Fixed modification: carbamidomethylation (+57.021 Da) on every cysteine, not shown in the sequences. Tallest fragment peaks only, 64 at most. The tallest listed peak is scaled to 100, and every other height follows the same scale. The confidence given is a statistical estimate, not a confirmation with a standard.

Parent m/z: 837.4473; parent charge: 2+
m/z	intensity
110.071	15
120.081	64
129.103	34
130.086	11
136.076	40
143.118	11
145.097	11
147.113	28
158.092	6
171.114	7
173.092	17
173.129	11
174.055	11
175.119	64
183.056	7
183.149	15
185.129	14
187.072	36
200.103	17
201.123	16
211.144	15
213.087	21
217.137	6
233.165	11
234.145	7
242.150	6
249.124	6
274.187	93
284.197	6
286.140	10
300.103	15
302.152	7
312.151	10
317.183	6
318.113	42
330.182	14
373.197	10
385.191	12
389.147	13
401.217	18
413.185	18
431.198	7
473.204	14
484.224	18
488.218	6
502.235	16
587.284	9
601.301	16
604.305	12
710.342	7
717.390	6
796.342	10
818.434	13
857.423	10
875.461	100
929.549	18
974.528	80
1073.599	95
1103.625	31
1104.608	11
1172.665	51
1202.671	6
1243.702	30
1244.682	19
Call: EGMIAVVVGTITNDVR
Est. probability: 0.99
Mods: none
Chemical formula: C71H124N20O24S
Monoisotopic mass: 1672.8818 Da
Precursor error: -1.1 ppm
Explained intensity: 56%
Backbone bonds with an ion: 12 of 15
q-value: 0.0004
Measured neutral mass: 1672.880 Da
Order taken from the database: E1-G2, T12-D14
Peak identities:
175.12 → y1
274.19 → y2
604.31 → y5
717.39 → y6
818.43 → y7
875.46 → y8
974.53 → y9
1073.60 → y10
1172.67 → y11
1243.70 → y12
187.07 → b2
318.11 → b3
431.20 → b4
502.24 → b5
601.30 → b6
158.09 → y1-NH3
587.28 → y5-NH3
300.10 → b3-H2O
413.19 → b4-H2O
484.22 → b5-H2O
143.12 → internal AV-CO
171.11 → internal AV
185.13 → internal IA
284.20 → internal IAV
302.15 → internal GMI

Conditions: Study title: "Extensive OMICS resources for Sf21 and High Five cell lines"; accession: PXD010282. Species listed for the study: Spodoptera frugiperda and Trichoplusia ni. Experimental condition: strain: Sf21; material: cells; extract: tryptic peptides, high pH reversed-phase prefractionated; method: MaxQuant Andromeda peak list, HCD FTMS. Cleaved with trypsin. These are deconvoluted peaks, so an ion of higher charge, the precursor included, can appear at its 1+ m/z.